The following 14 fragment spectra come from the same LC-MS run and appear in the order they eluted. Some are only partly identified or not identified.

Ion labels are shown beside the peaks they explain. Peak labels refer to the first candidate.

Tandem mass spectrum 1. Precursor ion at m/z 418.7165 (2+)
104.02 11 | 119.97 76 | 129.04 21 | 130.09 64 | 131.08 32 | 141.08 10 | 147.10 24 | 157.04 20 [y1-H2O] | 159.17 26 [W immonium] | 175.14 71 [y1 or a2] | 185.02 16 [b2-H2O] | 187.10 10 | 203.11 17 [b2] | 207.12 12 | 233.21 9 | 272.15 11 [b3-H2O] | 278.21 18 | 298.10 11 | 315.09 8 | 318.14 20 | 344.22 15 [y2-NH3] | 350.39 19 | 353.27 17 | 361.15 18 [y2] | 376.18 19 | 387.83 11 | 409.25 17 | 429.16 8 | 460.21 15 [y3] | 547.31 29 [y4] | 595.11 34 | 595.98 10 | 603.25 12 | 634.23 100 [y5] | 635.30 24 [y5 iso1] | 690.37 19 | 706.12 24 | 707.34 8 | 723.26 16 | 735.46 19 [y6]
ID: TTSSVWR (99%)
PTMs: none; Molecular formula: C36H57N11O12; Backbone bonds with an ion: 5 of 6; From protein: CDK5 regulatory subunit-associated protein 2 (CDK5RAP2, Q96SN8); Organism: Homo sapiens

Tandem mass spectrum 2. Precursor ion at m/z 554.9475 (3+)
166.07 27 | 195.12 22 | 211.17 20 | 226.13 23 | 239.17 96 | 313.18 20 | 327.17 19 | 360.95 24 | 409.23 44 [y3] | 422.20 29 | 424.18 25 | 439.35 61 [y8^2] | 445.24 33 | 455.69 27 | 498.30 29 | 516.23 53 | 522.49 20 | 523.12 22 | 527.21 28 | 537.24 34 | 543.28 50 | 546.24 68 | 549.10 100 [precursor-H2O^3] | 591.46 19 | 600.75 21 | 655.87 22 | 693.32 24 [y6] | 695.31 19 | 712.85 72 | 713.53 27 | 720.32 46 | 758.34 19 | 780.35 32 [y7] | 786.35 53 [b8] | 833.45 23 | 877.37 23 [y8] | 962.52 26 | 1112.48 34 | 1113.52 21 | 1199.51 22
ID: TSGREPSAPSGNLPHR (90%)
PTMs: none; Molecular formula: C68H111N25O24; Backbone bonds with an ion: 4 of 15; From protein: UPF0606 protein KIAA1549 (KIAA1549, Q9HCM3); Organism: Homo sapiens

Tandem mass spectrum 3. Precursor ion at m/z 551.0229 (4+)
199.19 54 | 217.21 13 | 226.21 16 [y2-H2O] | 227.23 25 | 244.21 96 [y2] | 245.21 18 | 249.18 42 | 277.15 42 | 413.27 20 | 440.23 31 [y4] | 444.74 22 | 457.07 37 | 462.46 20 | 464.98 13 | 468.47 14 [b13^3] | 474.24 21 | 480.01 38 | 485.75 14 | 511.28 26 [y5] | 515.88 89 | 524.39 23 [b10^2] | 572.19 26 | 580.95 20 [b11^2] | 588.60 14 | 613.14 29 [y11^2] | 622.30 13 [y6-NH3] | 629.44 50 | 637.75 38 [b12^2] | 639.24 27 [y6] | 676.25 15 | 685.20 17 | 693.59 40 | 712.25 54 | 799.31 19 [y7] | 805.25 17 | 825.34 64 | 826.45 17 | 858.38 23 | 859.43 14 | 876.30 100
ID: QSPFHGNHAAINQC[Carbamidomethyl]QAPVPK (99%)
PTMs: carbamidomethylation on C14; Molecular formula: C95H145N31O28S; Backbone bonds with an ion: 9 of 19; From protein: Protein FAM117B (FAM117B, Q6P1L5); Organism: Homo sapiens

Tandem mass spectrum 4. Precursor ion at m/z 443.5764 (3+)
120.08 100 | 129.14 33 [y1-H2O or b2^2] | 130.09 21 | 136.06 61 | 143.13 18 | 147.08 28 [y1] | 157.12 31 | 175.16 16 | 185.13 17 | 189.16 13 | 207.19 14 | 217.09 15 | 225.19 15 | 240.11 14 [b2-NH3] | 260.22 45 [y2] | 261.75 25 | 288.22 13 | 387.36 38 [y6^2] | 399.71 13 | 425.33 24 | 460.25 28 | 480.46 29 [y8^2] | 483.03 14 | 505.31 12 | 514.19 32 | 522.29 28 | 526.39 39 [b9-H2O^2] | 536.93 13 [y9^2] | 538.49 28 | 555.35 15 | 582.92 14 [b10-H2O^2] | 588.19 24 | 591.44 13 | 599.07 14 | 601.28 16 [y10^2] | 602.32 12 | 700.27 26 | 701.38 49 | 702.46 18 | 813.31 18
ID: QQIADLREDLK (90%)
PTMs: none; Molecular formula: C56H97N17O20; Backbone bonds with an ion: 6 of 10; From protein: Centrosomal P4.1-associated protein (CPAP, Q9HC77); Organism: Homo sapiens

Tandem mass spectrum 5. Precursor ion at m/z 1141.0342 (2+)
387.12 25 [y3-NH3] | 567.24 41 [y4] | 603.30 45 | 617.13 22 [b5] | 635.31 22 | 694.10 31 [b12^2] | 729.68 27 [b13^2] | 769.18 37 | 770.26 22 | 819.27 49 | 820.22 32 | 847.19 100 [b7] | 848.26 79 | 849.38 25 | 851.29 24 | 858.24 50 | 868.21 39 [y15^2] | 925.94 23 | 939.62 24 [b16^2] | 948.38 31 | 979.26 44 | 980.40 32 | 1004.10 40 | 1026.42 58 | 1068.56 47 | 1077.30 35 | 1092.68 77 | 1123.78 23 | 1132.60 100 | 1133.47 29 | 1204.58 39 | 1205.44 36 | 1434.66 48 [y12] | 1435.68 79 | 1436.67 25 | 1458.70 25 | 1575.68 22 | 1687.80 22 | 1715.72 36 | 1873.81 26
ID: HRDHAMVPLEEAAQEYQEK (90%)
PTMs: none; Molecular formula: C97H149N29O33S; Backbone bonds with an ion: 7 of 18; From protein: E3 ubiquitin-protein ligase TRIM21 (TRIM21, P19474); Organism: Homo sapiens

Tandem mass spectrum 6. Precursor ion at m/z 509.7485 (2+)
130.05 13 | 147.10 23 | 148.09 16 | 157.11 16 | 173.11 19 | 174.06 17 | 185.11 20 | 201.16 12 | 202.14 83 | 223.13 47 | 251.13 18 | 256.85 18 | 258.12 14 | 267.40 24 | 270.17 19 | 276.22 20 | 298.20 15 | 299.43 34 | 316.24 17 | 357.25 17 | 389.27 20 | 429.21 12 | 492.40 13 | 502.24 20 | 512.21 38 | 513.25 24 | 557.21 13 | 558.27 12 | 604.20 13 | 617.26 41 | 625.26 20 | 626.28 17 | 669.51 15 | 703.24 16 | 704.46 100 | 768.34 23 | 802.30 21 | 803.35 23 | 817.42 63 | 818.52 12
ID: unknown

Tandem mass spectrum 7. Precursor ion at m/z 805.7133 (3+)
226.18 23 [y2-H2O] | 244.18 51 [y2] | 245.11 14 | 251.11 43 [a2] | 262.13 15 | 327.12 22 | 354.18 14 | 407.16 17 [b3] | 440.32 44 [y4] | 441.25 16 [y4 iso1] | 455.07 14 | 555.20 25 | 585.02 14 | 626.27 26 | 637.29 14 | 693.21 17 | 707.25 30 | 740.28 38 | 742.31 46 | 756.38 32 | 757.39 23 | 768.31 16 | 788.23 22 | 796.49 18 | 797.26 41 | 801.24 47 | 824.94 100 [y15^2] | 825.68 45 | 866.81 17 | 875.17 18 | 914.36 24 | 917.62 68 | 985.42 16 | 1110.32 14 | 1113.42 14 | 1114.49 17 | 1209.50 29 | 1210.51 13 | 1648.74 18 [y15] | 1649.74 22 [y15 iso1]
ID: MFQTC[Carbamidomethyl]VPQQSSAQDMHVPVPK (60%)

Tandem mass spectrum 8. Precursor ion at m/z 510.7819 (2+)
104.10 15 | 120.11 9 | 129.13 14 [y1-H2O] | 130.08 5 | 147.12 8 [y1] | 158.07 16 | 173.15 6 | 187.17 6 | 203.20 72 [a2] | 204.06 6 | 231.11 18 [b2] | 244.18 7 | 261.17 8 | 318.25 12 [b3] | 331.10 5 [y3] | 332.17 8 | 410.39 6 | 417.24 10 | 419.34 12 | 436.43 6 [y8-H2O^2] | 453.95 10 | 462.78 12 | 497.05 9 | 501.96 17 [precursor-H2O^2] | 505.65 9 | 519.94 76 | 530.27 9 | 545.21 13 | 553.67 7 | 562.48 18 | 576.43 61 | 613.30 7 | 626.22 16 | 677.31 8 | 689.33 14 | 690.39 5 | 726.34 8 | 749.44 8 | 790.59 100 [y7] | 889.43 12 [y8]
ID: MVSWSVIAK (95%)
PTMs: none; Molecular formula: C47H77N11O12S; Backbone bonds with an ion: 5 of 8

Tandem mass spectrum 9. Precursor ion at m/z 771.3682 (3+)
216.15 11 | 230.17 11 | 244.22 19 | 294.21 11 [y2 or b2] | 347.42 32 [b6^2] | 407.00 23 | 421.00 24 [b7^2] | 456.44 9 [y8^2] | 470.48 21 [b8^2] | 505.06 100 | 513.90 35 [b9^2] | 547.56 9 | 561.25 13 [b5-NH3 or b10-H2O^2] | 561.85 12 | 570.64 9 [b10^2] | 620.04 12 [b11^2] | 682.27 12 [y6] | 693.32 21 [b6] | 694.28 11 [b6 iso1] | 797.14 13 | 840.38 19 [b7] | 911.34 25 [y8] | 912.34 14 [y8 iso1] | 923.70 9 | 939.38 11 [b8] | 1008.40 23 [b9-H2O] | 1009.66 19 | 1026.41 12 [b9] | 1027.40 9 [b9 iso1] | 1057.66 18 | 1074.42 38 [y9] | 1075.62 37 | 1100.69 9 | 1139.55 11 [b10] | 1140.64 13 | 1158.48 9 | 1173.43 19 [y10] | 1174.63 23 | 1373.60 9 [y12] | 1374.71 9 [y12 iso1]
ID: RHLGNDFVSIVYNDSGEDFK (99%)
PTMs: none; Molecular formula: C102H150N28O34; Backbone bonds with an ion: 8 of 19; From protein: Tuberin (TSC2, P49815); Organism: Homo sapiens

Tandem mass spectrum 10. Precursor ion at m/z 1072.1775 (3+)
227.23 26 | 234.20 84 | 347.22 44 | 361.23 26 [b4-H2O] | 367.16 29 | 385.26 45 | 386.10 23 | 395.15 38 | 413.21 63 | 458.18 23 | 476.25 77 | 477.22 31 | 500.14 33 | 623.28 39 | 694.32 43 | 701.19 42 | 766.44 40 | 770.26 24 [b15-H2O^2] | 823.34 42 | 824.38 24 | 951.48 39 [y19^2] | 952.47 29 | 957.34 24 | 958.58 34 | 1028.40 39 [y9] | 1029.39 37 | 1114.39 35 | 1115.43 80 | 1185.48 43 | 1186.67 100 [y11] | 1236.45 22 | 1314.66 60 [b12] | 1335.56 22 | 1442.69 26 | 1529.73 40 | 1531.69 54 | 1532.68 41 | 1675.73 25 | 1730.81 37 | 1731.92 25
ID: SGSFRDPTDDVHGSVLSLASSASSTYSSQIR (60%)

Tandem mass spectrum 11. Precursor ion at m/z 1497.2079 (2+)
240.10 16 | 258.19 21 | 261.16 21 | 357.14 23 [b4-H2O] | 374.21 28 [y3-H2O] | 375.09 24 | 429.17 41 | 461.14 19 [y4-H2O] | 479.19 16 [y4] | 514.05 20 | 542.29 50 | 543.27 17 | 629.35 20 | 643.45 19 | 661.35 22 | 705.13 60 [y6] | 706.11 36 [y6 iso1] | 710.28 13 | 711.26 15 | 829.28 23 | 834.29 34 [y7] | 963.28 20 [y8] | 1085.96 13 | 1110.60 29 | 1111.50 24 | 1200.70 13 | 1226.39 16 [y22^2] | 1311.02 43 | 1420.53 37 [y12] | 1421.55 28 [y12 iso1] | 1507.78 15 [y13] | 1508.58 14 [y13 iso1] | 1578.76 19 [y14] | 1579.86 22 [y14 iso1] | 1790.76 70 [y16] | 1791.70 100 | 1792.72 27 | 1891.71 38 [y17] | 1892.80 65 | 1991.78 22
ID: STSVPAPYISVTPDASPNVFEEPESNMK (90%)
PTMs: none; Molecular formula: C131H201N31O47S; Backbone bonds with an ion: 10 of 27; From protein: E3 ubiquitin-protein ligase MYCBP2 (MYCBP2, O75592); Organism: Homo sapiens

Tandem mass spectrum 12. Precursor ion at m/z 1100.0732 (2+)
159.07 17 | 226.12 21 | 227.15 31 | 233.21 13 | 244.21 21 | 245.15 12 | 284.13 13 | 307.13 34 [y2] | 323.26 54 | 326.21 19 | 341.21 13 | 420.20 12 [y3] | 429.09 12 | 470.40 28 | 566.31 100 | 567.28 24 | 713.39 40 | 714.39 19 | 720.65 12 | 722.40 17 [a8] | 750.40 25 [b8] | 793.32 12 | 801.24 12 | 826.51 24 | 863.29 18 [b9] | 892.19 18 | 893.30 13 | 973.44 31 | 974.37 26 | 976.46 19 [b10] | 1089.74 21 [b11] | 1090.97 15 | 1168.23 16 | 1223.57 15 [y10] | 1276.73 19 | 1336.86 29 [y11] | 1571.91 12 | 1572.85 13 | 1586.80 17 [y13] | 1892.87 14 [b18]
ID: LGANSGLHIIIFDEIDAIC[Carbamidomethyl]K (90%)
PTMs: carbamidomethylation on C19; Molecular formula: C98H159N25O30S; Backbone bonds with an ion: 7 of 19; From protein: Vesicle-fusing ATPase (NSF, P46459); Organism: Homo sapiens

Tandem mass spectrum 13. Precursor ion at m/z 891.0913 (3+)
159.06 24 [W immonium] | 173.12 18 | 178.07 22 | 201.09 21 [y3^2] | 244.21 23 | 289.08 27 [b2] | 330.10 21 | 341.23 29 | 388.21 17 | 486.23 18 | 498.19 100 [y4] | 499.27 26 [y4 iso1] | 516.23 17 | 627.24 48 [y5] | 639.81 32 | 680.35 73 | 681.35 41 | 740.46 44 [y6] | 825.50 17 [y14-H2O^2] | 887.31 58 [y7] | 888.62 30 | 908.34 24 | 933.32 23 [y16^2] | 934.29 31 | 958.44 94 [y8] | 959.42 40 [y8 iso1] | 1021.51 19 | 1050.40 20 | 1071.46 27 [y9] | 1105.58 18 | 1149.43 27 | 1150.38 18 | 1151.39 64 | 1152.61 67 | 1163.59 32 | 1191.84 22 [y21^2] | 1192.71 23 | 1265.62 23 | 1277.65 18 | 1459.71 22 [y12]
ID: C[Carbamidomethyl]QSM[Oxidation]GLLPTHASDWLAFIEPPER (90%)
PTMs: carbamidomethylation on C1 and oxidation on M4; Molecular formula: C118H179N31O36S2; Backbone bonds with an ion: 10 of 22; From protein: ER membrane protein complex subunit 4 (EMC4, Q5J8M3); Organism: Homo sapiens

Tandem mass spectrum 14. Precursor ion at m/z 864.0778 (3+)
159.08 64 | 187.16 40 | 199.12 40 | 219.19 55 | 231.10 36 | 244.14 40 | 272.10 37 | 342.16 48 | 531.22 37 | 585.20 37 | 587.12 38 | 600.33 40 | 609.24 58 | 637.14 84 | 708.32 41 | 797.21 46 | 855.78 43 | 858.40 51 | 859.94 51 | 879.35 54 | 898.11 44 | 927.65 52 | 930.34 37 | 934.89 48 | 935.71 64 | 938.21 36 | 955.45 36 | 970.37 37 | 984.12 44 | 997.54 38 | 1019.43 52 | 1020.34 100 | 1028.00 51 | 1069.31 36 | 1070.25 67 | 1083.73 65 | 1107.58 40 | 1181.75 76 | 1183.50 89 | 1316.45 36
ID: none found

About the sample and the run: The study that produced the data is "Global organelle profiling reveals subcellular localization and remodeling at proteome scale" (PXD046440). The study covers Homo sapiens and Human coronavirus OC43. Conditions of this sample: strain: HEK293; material: cells. The digest was prepared with trypsin. Instrument used: Orbitrap Fusion Lumos. Fragmentation used: HCD. Expect fragment mass errors of up to 0.5 m/z.